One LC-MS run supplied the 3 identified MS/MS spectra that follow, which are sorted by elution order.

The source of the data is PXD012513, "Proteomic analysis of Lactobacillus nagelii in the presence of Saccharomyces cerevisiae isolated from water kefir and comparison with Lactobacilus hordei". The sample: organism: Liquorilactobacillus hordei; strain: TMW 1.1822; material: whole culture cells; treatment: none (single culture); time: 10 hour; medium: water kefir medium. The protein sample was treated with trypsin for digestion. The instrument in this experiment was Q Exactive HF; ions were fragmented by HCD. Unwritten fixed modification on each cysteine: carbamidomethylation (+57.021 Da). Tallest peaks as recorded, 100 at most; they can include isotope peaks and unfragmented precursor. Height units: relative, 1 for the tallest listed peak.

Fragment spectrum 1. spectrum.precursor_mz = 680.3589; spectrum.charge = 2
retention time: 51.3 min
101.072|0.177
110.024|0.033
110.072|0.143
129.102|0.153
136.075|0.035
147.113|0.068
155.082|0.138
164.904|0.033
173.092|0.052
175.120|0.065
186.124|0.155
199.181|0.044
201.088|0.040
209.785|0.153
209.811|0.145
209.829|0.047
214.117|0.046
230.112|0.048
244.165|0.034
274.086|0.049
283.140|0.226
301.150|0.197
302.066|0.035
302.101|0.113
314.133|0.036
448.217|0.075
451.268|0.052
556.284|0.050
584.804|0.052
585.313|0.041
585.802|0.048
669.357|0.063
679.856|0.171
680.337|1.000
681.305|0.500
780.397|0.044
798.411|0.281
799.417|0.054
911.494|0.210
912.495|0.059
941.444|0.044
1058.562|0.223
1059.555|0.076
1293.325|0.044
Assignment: ATQFIELNHSAK at M+1
Conf.: near certain
Close rivals: none close
Modifications: none
Bond coverage: 6 of 11
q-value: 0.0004
From protein: AlwI family type II restriction endonuclease (BSQ49_12155, A0A3S6QTC6)
Residues whose order the peaks leave open: A1-T2, E6-L7, N8-A11
Assignments:
y1: 147.113
y5: 556.284
y7: 798.411
y8: 911.494
y9: 1058.562
b2: 173.092
b3: 301.150
b4: 448.217
y1-18: 129.102
y7-18: 780.397
y10-18^2: 584.804
b2-18: 155.082
b3-18: 283.140
prec^2: 679.856
int(TQ): 230.112
imm(Q): 101.072
imm(H): 110.072
y7 iso1: 799.417
y8 iso1: 912.495

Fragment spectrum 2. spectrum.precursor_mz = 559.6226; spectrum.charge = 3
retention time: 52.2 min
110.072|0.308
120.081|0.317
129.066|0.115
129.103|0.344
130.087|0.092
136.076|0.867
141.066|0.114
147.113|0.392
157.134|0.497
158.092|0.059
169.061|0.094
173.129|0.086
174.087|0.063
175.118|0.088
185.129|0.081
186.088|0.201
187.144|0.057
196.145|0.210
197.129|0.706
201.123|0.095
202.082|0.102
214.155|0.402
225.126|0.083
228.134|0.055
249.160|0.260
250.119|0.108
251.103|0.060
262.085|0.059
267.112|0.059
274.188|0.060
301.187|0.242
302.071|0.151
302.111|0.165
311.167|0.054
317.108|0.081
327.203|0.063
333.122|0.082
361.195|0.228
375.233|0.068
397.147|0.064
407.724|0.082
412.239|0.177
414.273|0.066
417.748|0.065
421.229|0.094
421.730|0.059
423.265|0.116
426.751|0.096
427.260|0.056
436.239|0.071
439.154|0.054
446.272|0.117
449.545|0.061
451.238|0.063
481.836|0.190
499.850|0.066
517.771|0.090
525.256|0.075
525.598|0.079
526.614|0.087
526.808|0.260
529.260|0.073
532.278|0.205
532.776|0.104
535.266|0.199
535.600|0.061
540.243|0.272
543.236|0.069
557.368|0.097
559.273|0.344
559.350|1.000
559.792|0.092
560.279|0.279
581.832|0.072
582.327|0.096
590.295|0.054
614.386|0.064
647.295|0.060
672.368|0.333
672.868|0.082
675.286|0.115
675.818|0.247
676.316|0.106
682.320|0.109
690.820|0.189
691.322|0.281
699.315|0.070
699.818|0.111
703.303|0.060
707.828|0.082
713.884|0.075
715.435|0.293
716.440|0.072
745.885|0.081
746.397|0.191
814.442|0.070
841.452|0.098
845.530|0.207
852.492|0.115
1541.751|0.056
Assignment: ANM[Oxidation]YQSLHTTVIGPK at M+1
Conf.: near certain
Close rivals: none close
Modifications: oxidation on M3
Bond coverage: 9 of 14
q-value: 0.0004
From protein: GTP diphosphokinase (BSQ49_06605, A0A3S6QPB9)
Residues whose order the peaks leave open: A1-N2, Y4-Q5, S6-L7, T10-V11, G13-P14
Assignments:
y1: 147.113
y3: 301.187
y4: 414.273
y6: 614.386
y7: 715.435
y8: 852.492
y8^2: 426.751
y10^2: 526.808
y12^2: 672.368
y13^2: 745.885
b2: 186.088
b3: 333.122
y1-18: 129.103
y1-17: 130.087
y8-18^2: 417.748
y11-18^2: 581.832
y11-17^2: 582.327
y13-64^2: 713.884
b2-17: 169.061
a2: 158.092
imm(H): 110.072
imm(Y): 136.076
y12^2 iso1: 672.868
y7 iso1: 716.440

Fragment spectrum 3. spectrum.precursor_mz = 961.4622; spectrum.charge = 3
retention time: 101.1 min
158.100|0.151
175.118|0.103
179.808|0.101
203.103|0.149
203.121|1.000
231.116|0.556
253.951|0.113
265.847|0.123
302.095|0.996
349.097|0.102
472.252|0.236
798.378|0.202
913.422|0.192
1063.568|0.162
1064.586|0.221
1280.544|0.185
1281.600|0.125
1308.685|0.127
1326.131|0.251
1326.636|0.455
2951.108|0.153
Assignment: MVTTSDISRPGLELTGYFDYYPAER at M+1
Conf.: very likely
Close rivals: none close
Modifications: none
Bond coverage: 5 of 24
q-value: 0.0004
From protein: HPr kinase/phosphorylase (hprK, A0A3Q8CSG7)
Residues whose order the peaks leave open: M1-V2, T3-T15, G16-D19, P22-E24
Assignments:
y1: 175.118
y4: 472.252
y6: 798.378
y10: 1280.544
y23^2: 1326.131
b2: 231.116
a2: 203.121
int(TT): 203.103
y23^2 iso1: 1326.636